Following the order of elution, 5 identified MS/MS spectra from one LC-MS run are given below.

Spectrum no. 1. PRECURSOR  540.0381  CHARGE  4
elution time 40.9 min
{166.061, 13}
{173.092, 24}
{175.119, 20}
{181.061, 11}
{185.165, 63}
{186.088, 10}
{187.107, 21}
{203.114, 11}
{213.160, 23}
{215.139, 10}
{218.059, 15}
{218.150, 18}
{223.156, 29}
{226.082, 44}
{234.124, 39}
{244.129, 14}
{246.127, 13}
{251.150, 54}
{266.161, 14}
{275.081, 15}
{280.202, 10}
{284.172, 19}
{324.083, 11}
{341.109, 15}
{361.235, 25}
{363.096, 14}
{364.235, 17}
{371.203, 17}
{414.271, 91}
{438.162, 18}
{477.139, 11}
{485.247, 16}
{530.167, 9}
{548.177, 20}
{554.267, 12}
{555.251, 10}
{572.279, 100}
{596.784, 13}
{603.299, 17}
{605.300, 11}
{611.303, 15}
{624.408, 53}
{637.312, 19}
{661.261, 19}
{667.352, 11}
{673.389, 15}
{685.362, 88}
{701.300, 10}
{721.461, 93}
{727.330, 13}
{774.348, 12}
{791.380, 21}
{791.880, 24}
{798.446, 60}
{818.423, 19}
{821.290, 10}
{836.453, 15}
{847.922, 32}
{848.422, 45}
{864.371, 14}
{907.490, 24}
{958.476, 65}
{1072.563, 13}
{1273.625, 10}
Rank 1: VILHLKEDQVEYTEERR, 0.90
Mods: none
Chemical formula: C94H153N27O31
Calculated monoisotopic mass: 2156.1226 Da
Error: +0.3 ppm
Intensity explained: 24%
Ion assignments: 175.119 y1, 185.165 a2, 213.160 b2, 572.279 y4-NH3, 596.784 y9-NH3++, 605.300 y9++, 611.303 y14+++, 727.330 y11++, 791.380 y12++, 791.880 y12++ isotope, 847.922 y13++, 848.422 y13++ isotope

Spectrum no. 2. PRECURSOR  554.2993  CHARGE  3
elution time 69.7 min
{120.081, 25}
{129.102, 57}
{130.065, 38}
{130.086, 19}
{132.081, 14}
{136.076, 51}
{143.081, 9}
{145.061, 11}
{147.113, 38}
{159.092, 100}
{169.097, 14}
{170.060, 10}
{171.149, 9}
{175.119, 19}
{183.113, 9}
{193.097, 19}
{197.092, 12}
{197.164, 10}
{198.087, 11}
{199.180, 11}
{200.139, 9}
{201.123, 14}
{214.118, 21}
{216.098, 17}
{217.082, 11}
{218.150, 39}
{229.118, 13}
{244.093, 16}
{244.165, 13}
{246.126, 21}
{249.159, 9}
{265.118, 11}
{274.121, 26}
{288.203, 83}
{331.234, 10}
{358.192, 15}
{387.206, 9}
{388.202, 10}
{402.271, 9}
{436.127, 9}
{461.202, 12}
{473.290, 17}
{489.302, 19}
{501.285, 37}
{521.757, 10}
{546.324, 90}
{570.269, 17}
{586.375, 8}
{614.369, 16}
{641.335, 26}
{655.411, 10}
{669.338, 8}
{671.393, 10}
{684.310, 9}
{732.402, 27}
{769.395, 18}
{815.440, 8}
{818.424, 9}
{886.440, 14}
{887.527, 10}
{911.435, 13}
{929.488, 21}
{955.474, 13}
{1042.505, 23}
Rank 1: KIC(cam)VIGSGNWGSAIAK, 0.99
Mods: carbamidomethylation on C3
Chemical formula: C73H121N21O21S
Calculated monoisotopic mass: 1659.8767 Da
Error: -0.4 ppm
Intensity explained: 48%
Ion assignments: 129.102 y1-H2O, 130.086 y1-NH3, 147.113 y1, 159.092 imm(W), 193.097 b3-NH3++, 198.087 GSA-H2O internal, 200.139 y2-H2O, 201.123 y2-NH3, 216.098 GSA internal, 218.150 y2, 331.234 y3, 358.192 y7-NH3++, 402.271 y4, 473.290 a4, 489.302 y5, 501.285 b4, 546.324 y6, 586.375 a5, 614.369 b5, 671.393 b6, 732.402 y7, 815.440 b8, 886.440 y9-NH3, 929.488 b9

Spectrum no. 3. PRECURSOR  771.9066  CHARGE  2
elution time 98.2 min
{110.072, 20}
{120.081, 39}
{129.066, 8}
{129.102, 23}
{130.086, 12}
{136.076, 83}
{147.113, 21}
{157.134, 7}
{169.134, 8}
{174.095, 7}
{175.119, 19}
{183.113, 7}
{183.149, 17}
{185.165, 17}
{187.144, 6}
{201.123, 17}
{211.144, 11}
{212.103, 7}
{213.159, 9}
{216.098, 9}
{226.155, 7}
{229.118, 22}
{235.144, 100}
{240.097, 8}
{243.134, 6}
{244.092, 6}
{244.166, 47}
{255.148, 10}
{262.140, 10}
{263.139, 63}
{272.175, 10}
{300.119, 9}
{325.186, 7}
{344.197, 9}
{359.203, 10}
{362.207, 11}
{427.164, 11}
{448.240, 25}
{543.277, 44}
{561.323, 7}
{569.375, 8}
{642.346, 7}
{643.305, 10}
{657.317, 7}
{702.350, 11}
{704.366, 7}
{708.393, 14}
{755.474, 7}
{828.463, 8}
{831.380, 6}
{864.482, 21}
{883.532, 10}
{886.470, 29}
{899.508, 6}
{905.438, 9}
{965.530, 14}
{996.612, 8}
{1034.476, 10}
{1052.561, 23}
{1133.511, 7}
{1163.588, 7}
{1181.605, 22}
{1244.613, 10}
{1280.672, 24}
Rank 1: YVVESTGVFLSVDK, 0.99
Mods: none
Chemical formula: C71H111N15O23
Calculated monoisotopic mass: 1541.7977 Da
Error: +0.6 ppm
Intensity explained: 54%
Ion assignments: 120.081 imm(F), 129.102 y1-H2O, 130.086 y1-NH3, 136.076 imm(Y), 147.113 y1, 183.113 LS-H2O internal, 201.123 LS internal, 229.118 VE internal, 235.144 a2, 262.140 y2, 263.139 b2, 344.197 b3-H2O, 362.207 b3, 448.240 y4, 561.323 y5, 708.393 y6, 864.482 y8, 965.530 y9, 1052.561 y10, 1163.588 y11-H2O, 1181.605 y11, 1280.672 y12

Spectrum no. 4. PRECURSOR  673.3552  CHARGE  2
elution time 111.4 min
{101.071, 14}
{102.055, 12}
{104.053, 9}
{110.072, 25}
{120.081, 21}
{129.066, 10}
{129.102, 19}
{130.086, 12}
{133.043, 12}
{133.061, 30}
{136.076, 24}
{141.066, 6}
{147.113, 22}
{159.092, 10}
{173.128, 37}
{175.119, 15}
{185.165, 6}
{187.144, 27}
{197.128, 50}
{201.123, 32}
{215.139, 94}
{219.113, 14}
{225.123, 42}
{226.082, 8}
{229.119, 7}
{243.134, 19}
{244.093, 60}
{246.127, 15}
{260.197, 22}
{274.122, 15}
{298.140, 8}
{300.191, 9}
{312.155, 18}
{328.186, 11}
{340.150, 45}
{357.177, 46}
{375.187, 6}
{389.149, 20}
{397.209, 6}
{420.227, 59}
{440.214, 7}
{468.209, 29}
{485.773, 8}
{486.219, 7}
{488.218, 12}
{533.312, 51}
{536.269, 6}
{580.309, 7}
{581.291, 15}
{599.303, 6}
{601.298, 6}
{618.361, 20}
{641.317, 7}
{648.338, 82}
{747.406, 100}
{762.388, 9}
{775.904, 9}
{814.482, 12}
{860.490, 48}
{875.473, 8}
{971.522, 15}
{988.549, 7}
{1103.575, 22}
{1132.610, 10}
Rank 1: ELDQLVDIC(cam)LK, 0.99
Mods: carbamidomethylation on C9
Chemical formula: C58H100N14O20S
Calculated monoisotopic mass: 1344.6959 Da
Error: -0.0 ppm
Intensity explained: 69%
Ion assignments: 101.071 imm(Q), 102.055 a1, 129.102 y1-H2O, 130.086 y1-NH3, 133.043 imm(C(cam)), 147.113 y1, 201.123 LD-CO internal, 215.139 a2, 225.123 b2-H2O, 229.119 LD internal, 243.134 b2, 244.093 DQ internal, 246.127 IC(cam)-CO internal, 260.197 y2, 274.122 IC(cam) internal, 328.186 LVD internal, 340.150 b3-H2O, 357.177 LDQ internal, 389.149 DIC(cam) internal, 420.227 y3, 468.209 b4-H2O, 485.773 y8-H2O++, 486.219 b4, 488.218 VDIC(cam) internal, 533.312 y4, 581.291 b5-H2O, 599.303 b5, 648.338 y5, 747.406 y6, 860.490 y7, 971.522 y8-NH3, 988.549 y8, 1103.575 y9

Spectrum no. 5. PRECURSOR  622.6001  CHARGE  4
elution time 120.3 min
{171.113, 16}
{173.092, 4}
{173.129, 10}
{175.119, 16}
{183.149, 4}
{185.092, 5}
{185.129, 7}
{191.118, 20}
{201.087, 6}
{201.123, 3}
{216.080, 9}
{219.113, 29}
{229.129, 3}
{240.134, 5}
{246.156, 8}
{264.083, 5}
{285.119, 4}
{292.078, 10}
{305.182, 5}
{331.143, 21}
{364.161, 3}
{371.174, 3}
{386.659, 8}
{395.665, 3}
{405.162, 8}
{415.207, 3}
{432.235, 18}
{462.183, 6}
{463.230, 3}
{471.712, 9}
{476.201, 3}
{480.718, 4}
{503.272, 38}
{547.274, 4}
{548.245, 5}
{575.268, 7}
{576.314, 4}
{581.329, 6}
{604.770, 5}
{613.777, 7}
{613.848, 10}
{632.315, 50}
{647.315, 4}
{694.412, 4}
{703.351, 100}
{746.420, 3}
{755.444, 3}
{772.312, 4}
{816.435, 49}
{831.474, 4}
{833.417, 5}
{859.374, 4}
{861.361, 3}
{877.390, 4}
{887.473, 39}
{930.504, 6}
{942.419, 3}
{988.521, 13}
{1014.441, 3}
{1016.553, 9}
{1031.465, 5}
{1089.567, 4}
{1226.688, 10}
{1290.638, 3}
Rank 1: FALPSPEHVLGLPIGQHIYLSAK, 0.90
Mods: none
Chemical formula: C118H183N29O30
Calculated monoisotopic mass: 2486.3686 Da
Error: +1.1 ppm
Intensity explained: 15%
Ion assignments: 191.118 a2, 201.123 y2-NH3, 219.113 b2, 305.182 y3, 581.329 y5, 613.848 y11++, 694.412 y6, 755.444 y14++, 831.474 y7, 1016.553 y9, 1226.688 y11
Probably mixed in: AVC(cam)MLSNTTAIAEAWAR [z=3] - 171.113 b2, 175.119 y1, 246.156 y2, 331.143 b3, 432.235 y3, 462.183 b4, 503.272 y4, 575.268 b5, 632.315 y5, 703.351 y6, 816.435 y7, 877.390 b8, 887.473 y8, 988.521 y9, 1089.567 y10, 1290.638 y12

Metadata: Material from Dicentrarchus labrax was analysed. Experimental condition: material: liver; time: 85 days of feeding. The proteins had been digested by trypsin. Acquisition was done on Q Exactive.